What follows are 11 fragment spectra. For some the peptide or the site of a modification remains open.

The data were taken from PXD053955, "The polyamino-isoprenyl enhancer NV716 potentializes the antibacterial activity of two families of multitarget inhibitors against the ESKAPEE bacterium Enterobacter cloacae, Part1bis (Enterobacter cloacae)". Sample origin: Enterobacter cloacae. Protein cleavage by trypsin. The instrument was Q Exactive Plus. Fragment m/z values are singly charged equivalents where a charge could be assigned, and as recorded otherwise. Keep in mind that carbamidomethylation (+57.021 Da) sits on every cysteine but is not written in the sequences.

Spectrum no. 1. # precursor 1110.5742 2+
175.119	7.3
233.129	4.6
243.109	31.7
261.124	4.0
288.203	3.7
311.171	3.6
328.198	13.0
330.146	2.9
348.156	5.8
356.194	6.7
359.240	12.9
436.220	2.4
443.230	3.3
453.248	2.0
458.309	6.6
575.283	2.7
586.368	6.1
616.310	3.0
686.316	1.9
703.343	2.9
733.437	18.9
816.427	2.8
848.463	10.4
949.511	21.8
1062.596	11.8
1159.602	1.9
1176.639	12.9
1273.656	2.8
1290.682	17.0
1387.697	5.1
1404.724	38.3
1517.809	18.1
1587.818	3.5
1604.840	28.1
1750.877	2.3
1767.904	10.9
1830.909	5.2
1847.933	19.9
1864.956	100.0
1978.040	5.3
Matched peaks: [(175.119, "y1 +R"), (288.203, "y2 +I"), (359.240, "y3 +A"), (458.309, "y4 +V"), (586.368, "y5 +Q"), (733.437, "y6 +F"), (848.463, "y7 +D"), (949.511, "y8 +T"), (1062.596, "y9 +L"), (1176.639, "y10 +N"), (1290.682, "y11 +N"), (1404.724, "y12 +N"), (1517.809, "y13 +L"), (1604.840, "y14 +S"), (1767.904, "y15 +Y"), (1864.956, "y16 +P"), (1978.040, "y17 +L"), (243.109, "b3 +AGN"), (356.194, "b4 +L"), (453.248, "b5 +P"), (616.310, "b6 +Y"), (703.343, "b7 +S"), (816.427, "b8 +L"), (1159.602, "y10-NH3"), (1273.656, "y11-NH3"), (1387.697, "y12-NH3"), (1587.818, "y14-NH3"), (1750.877, "y15-NH3"), (1847.933, "y16-NH3"), (436.220, "b5-NH3"), (686.316, "b7-NH3"), (328.198, "a4"), (233.129, "internal-PY-CO"), (261.124, "internal-PY"), (330.146, "internal-PYS-H2O"), (348.156, "internal-PYS"), (575.283, "internal-PYSLN")]
Plausible peptides: {"AGNLPYSLNNNLTDFQVAIR": "99%"}
Modifications: none

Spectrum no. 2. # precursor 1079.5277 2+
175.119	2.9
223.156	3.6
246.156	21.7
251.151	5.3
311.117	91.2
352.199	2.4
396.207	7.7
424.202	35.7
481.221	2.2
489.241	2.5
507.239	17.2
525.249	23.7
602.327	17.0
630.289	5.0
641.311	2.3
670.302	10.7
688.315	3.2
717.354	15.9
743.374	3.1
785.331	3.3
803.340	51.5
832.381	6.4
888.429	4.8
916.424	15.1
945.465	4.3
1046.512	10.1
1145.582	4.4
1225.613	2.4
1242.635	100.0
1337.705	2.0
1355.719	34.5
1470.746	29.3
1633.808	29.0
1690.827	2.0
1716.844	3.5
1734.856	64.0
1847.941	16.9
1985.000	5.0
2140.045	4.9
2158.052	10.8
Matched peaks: [(175.119, "y1 +R"), (246.156, "y2 +A"), (489.241, "y4 +QD"), (602.327, "y5 +I"), (717.354, "y6 +D"), (832.381, "y7 +D"), (945.465, "y8 +I"), (1046.512, "y9 +T"), (1145.582, "y10 +V"), (1242.635, "y11 +P"), (1355.719, "y12 +L"), (1470.746, "y13 +D"), (1633.808, "y14 +Y"), (1734.856, "y15 +T"), (1847.941, "y16 +I"), (1985.000, "y17 +H"), (311.117, "b2 +[Acetyl]-MH"), (424.202, "b3 +I"), (525.249, "b4 +T"), (688.315, "b5 +Y"), (803.340, "b6 +D"), (916.424, "b7 +L"), (1225.613, "y11-NH3"), (1337.705, "y12-H2O"), (1716.844, "y15-H2O"), (507.239, "b4-H2O"), (670.302, "b5-H2O"), (785.331, "b6-H2O"), (396.207, "a3"), (888.429, "a7"), (2158.052, "prec"), (223.156, "internal-HI-CO"), (251.151, "internal-HI"), (352.199, "internal-HIT"), (641.311, "internal-PVTIDD")]
Plausible peptides: {"[Acetyl]-MHITYDLPVTIDDIQDAR": "99%"}
Modifications: acetylation on the N-terminus

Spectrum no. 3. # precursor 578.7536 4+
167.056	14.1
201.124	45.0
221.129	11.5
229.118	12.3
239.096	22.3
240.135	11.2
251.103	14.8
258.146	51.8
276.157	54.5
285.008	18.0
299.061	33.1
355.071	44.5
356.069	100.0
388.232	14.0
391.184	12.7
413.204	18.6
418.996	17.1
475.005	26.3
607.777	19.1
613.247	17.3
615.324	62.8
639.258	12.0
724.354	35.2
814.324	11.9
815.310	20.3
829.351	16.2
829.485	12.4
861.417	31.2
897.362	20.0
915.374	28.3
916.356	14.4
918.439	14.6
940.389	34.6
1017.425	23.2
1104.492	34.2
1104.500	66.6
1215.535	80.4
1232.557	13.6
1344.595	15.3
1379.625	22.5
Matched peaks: [(276.157, "y2 +EK"), (391.184, "y3 +D"), (724.354, "y6 +FSV"), (861.417, "y7 +H"), (918.439, "y8 +G"), (1104.492, "y10 +GE"), (1232.557, "y11 +Q"), (1379.625, "y12 +F"), (258.146, "y2-H2O"), (1215.535, "y11-NH3"), (607.777, "y11-H2O++"), (613.247, "b5-NH3"), (814.324, "b7-H2O"), (815.310, "b7-NH3"), (915.374, "b8-H2O"), (916.356, "b8-NH3")]
Plausible peptides: {"QEKEDSDTFQGEGHFSVDEK": "90%"}
Modifications: none

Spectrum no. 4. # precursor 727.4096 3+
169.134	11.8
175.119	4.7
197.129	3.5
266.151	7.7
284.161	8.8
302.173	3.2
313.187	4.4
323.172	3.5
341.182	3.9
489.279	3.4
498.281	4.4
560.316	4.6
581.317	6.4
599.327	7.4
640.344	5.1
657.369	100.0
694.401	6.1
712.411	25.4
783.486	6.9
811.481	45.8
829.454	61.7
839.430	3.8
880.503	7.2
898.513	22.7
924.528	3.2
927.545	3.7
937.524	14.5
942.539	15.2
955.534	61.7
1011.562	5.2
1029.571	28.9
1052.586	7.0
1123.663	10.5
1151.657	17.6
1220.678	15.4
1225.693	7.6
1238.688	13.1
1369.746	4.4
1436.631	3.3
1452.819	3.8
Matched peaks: [(175.119, "y1 +R"), (489.279, "y4 +SVQ"), (560.316, "y5 +A"), (657.369, "y6 +P"), (829.454, "y8 +TA"), (942.539, "y9 +L"), (1029.571, "y10 +S"), (1225.693, "y12 +PV"), (1369.746, "y14 +SG"), (498.281, "b5"), (599.327, "b6 +T"), (712.411, "b7 +L"), (811.481, "b8 +V"), (898.513, "b9 +S"), (955.534, "b10 +G"), (1052.586, "b11 +P"), (1151.657, "b12 +V"), (1238.688, "b13 +S"), (1452.819, "b15 +LT"), (640.344, "y6-NH3"), (924.528, "y9-H2O"), (1011.562, "y10-H2O"), (581.317, "b6-H2O"), (694.401, "b7-H2O"), (880.503, "b9-H2O"), (937.524, "b10-H2O"), (1220.678, "b13-H2O"), (783.486, "a8"), (927.545, "a10"), (1123.663, "a12"), (169.134, "internal-PV-CO"), (197.129, "internal-PV"), (266.151, "internal-PVS-H2O"), (284.161, "internal-PVS"), (302.173, "internal-SLT"), (341.182, "internal-VSGP")]
Plausible peptides: {"RGANVTLVSGPVSLTAPASVQR": "99%"}
Modifications: none

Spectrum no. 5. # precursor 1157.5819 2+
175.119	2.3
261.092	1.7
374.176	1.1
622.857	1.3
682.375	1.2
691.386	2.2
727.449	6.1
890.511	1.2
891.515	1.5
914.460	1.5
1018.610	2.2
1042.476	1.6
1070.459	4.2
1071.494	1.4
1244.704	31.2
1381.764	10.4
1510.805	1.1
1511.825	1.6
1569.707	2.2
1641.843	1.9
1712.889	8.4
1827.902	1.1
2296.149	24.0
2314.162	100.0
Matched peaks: [(175.119, "y1 +R"), (727.449, "y6"), (890.511, "y7 +Y"), (1018.610, "y8 +K"), (1244.704, "y10 +PE"), (622.857, "y10++"), (1381.764, "y11 +H"), (691.386, "y11++"), (1510.805, "y12 +E"), (1641.843, "y13 +M"), (1712.889, "y14 +A"), (1827.902, "y15 +D"), (914.460, "y15++"), (261.092, "b2 +EM"), (374.176, "b3 +L"), (1070.459, "b9"), (682.375, "y11-H2O++"), (1569.707, "b13-H2O"), (1042.476, "a9"), (2314.162, "prec")]
Plausible peptides: {"EMLLDAMEHPEKYPQLTIR": "99%"}
Modifications: none

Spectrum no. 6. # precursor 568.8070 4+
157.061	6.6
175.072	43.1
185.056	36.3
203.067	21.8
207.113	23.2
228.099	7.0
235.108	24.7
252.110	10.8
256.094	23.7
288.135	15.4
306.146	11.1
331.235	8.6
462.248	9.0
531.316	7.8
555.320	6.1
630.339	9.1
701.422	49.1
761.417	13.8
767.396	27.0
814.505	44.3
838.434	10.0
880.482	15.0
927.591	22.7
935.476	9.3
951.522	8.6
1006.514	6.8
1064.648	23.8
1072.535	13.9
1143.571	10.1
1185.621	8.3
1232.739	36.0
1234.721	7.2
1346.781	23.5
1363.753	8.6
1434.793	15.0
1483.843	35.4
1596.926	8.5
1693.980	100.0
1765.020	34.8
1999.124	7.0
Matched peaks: [(331.235, "y3 +ALK"), (531.316, "y5 +AE"), (701.422, "y7 +GI"), (814.505, "y8 +I"), (927.591, "y9 +L"), (1064.648, "y10 +H"), (1232.739, "y12 +PA"), (1346.781, "y13 +N"), (1483.843, "y14 +H"), (1596.926, "y15 +L"), (1693.980, "y16 +P"), (1765.020, "y17 +A"), (1999.124, "y19 +SF"), (203.067, "b2 +DS"), (185.056, "b2-H2O"), (256.094, "b3-H2O"), (175.072, "a2"), (207.113, "internal-SF-CO"), (235.108, "internal-SF"), (252.110, "internal-HN"), (288.135, "internal-ASF-H2O"), (306.146, "internal-ASF"), (462.248, "internal-PLHN"), (630.339, "internal-PLHNPA")]
Plausible peptides: {"DSASFAPLHNPAHLIGIAEALK": "99%"}
Modifications: none

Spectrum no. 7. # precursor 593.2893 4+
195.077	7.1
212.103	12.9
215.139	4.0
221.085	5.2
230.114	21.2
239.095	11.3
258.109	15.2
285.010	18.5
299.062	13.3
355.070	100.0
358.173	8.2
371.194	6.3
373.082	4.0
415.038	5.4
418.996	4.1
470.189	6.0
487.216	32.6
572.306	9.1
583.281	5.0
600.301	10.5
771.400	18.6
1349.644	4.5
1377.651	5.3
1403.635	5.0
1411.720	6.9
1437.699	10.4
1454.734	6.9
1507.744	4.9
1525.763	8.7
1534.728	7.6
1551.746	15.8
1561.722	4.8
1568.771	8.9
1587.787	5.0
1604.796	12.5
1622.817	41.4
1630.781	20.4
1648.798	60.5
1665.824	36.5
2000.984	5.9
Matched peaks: [(771.400, "y14++"), (258.109, "b2 +EQ"), (487.216, "b5 +AGT"), (470.189, "b5-NH3"), (1630.781, "b17-NH3"), (230.114, "a2")]
Plausible peptides: {"EQAGTAVGDM[Oxidation]LAFGIVAQSFADR": "50%"}

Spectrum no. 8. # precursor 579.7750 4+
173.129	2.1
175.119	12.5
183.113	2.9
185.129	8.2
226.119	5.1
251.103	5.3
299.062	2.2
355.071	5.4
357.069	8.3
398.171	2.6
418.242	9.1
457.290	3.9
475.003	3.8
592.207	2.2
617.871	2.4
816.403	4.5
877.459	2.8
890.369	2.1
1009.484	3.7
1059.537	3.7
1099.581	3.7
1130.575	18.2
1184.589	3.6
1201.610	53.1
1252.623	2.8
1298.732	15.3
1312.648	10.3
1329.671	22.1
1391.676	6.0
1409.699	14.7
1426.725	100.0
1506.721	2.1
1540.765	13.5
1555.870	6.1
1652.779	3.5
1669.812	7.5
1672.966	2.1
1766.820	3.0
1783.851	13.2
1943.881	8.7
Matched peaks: [(175.119, "y1 +R"), (418.242, "y3 +KD"), (816.403, "y6 +PWD"), (1059.537, "y8 +SR"), (1130.575, "y9 +A"), (1201.610, "y10 +A"), (1329.671, "y11 +Q"), (1426.725, "y12 +P"), (1540.765, "y13 +N"), (1669.812, "y14 +E"), (1943.881, "y16 +CN"), (185.129, "b2 +AL"), (890.369, "b8"), (1184.589, "y10-NH3"), (1312.648, "y11-NH3"), (1409.699, "y12-NH3"), (1652.779, "y14-NH3"), (226.119, "internal-PQ")]
Plausible peptides: {"ALSTCNENPQAASRPWDKDR": "99%"}
Modifications: only the fixed ones

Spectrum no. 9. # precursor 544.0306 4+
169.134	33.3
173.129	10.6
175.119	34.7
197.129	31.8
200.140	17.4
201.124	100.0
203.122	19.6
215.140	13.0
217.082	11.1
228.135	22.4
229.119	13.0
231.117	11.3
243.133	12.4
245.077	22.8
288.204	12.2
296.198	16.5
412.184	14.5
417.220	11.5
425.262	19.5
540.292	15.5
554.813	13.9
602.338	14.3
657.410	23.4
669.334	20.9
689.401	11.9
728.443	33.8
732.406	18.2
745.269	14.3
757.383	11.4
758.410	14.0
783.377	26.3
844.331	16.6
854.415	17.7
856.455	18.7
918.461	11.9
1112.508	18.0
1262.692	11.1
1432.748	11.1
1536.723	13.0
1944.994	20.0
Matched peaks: [(175.119, "y1 +R"), (288.204, "y2 +I"), (425.262, "y3 +H"), (540.292, "y4 +D"), (669.334, "y5 +E"), (783.377, "y6 +N"), (854.415, "y7 +A"), (1112.508, "y10 +SGN"), (1536.723, "y14"), (1944.994, "y18"), (229.119, "b2 +DI"), (201.124, "a2"), (296.198, "internal-PVV")]
Plausible peptides: {"DIPVVIHSSLSGNANEDHIR": "99%"}
Modifications: none

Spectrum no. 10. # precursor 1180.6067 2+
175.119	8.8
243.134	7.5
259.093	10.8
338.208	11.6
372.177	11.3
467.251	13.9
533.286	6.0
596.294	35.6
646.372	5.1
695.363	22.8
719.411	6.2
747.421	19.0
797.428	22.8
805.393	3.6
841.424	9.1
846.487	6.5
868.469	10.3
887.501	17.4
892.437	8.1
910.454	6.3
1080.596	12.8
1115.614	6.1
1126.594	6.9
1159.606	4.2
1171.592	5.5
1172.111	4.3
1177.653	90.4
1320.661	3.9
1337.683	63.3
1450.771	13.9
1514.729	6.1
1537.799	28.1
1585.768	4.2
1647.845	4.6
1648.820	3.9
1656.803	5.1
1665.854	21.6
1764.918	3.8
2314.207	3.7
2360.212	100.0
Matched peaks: [(175.119, "y1 +R"), (533.286, "y4 +MQV"), (646.372, "y5 +I"), (747.421, "y6 +T"), (846.487, "y7 +V"), (1080.596, "y9 +PH"), (1177.653, "y10 +P"), (1337.683, "y11 +C"), (1450.771, "y12 +I"), (1537.799, "y13 +S"), (1665.854, "y14 +Q"), (1764.918, "y15 +V"), (338.208, "b3 +[Gln->pyro-Glu]-QLL"), (467.251, "b4 +E"), (596.294, "b5 +E"), (695.363, "b6 +V"), (910.454, "b8 +QS"), (1514.729, "b13"), (1320.661, "y11-NH3"), (1647.845, "y14-H2O"), (1648.820, "y14-NH3"), (892.437, "b8-H2O"), (2360.212, "prec"), (243.134, "internal-LE"), (259.093, "internal-EE"), (372.177, "internal-LEE")]
Plausible peptides: {"[Gln->pyro-Glu]-QLLEEVQSICPPHVTIMQVR": "99%"}
Modifications: cyclisation to pyroglutamate on the N-terminus

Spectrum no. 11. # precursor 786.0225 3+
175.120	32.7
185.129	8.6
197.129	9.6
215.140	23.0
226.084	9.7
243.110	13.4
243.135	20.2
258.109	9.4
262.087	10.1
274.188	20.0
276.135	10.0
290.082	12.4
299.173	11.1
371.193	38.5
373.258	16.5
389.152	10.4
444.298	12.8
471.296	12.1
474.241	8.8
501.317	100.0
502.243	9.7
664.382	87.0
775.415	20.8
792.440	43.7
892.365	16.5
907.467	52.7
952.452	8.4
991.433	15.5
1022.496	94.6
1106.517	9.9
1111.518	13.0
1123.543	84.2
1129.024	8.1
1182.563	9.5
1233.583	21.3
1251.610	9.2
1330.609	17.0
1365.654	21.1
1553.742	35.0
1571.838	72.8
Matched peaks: [(175.120, "y1 +R"), (274.188, "y2 +V"), (373.258, "y3 +V"), (444.298, "y4 +A"), (501.317, "y5 +G"), (664.382, "y6 +Y"), (792.440, "y7 +Q"), (907.467, "y8 +D"), (1022.496, "y9 +D"), (1123.543, "y10 +T"), (1251.610, "y11 +Q"), (1365.654, "y12 +N"), (243.135, "b2 +IE"), (371.193, "b3 +Q"), (892.365, "b7"), (991.433, "b8 +V"), (775.415, "y7-NH3"), (1106.517, "y10-NH3"), (1233.583, "y11-H2O"), (215.140, "a2"), (243.110, "internal-NQ"), (258.109, "internal-EQ"), (262.087, "internal-TC"), (290.082, "internal-CE"), (389.152, "internal-EQM")]
Plausible peptides: {"IEQMTCEVNQTDDQYGAVVR": "99%"}
Modifications: only the fixed ones